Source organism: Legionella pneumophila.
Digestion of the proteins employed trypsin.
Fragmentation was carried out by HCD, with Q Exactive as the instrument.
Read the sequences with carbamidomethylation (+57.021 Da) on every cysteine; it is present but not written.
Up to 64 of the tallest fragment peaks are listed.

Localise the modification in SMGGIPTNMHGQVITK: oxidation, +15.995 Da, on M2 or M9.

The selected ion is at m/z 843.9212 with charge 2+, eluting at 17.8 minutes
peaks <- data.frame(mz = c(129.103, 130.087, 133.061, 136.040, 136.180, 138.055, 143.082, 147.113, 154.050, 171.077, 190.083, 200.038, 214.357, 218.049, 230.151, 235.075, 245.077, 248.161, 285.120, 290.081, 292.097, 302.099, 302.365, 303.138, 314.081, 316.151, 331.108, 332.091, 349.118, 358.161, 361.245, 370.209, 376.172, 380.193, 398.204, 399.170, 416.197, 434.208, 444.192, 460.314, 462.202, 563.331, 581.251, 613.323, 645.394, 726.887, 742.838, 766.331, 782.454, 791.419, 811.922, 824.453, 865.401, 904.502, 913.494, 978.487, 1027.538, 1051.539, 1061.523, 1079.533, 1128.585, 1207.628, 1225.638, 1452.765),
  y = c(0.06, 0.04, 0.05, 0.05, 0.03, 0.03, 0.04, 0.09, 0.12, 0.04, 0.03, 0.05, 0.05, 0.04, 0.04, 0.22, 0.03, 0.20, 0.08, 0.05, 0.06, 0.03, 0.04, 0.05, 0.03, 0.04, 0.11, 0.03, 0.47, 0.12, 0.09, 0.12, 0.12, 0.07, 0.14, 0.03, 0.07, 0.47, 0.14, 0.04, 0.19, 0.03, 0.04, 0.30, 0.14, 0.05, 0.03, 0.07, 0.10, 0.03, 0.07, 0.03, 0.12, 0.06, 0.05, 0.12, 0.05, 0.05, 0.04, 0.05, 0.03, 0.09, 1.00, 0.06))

Judged by b4 at 349.118, y11^2+ at 613.323 and y11 at 1225.638, the fit is to M2 and not to M9. M2 is the site: SM[Oxidation]GGIPTNMHGQVITK.

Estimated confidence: near certain
Peaks accounted for: 129.103: y1-H2O; 130.087: y1-NH3; 147.113: y1; 171.077: b2-CH4SO; 230.151: y2-H2O; 235.075: b2; 248.161: y2; 285.120: b4-CH4SO; 292.097: b3; 331.108: b4-H2O; 349.118: b4; 361.245: y3; 398.204: b5-CH4SO; 434.208: a5; 444.192: b5-H2O; 460.314: y4; 462.202: b5; 581.251: internal-PTNMH; 613.323: y11^2+; 645.394: y6; 726.887: y14^2+; 782.454: y7; 811.922: precursor-CH4SO^2+; 913.494: y8; 1027.538: y9; 1128.585: y10; 1207.628: y11-H2O; 1225.638: y11; 1452.765: y14